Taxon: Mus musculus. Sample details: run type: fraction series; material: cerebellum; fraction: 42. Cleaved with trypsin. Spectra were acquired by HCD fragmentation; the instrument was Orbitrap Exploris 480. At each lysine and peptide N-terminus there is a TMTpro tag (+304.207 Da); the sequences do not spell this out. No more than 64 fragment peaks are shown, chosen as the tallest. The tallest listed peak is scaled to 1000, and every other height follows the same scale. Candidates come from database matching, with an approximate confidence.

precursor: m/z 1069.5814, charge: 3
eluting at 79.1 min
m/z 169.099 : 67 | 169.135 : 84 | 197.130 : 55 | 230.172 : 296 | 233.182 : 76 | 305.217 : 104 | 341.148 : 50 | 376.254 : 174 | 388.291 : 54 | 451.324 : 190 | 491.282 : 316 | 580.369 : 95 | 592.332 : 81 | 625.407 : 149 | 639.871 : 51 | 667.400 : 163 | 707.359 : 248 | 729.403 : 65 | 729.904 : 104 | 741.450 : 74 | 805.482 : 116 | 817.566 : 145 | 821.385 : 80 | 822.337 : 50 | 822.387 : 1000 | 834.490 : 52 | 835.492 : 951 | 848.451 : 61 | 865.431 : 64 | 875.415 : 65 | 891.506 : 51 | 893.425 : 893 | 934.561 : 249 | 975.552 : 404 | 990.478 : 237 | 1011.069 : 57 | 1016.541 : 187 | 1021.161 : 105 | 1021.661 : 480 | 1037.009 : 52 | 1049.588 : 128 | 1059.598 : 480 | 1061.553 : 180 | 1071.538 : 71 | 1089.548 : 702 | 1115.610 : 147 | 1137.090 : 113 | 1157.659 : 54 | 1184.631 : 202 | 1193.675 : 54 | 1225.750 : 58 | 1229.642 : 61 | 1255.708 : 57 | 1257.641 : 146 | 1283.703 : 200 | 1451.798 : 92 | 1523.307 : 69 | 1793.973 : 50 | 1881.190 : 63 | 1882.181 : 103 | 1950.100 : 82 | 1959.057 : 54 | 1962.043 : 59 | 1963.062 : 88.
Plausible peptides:
1. ADTDDAPVPAPAGDQKDVPASEK (near certain)
Formula: C120[13C]21H227N29[15N]6O48; Monoisotopic mass: 3205.6924 Da; Mass error: +9.3 ppm; Share of listed intensity explained: 70%; Source protein: Nucleobindin-1 (Nucb1, Q02819); Neutral mass: 3205.722 Da; Order taken from the database: P11-A12, G13-D14, P19-A20
Peak identities:
m/z 451.32: y1
m/z 580.37: y2
m/z 667.40: y3
m/z 835.49: y5
m/z 934.56: y6
m/z 1049.59: y7
m/z 741.45: y8^2+
m/z 805.48: y9^2+
m/z 891.51: y11^2+
m/z 1950.10: y13
m/z 975.55: y13^2+
m/z 1011.07: y14^2+
m/z 1059.60: y15^2+
m/z 1157.66: y17^2+
m/z 376.25: b1
m/z 491.28: b2
m/z 592.33: b3
m/z 707.36: b4
m/z 822.39: b5
m/z 893.43: b6
m/z 990.48: b7
m/z 1089.55: b8
m/z 1257.64: b10
m/z 1137.09: b17^2+
m/z 875.42: b6-H2O
m/z 1071.54: b8-H2O
m/z 865.43: a6
m/z 1061.55: a8
m/z 1229.64: a10
m/z 169.10: internal AP
m/z 169.14: internal PV-CO
m/z 197.13: internal PV
m/z 341.15: internal PAGD
m/z 305.22: cleaved tag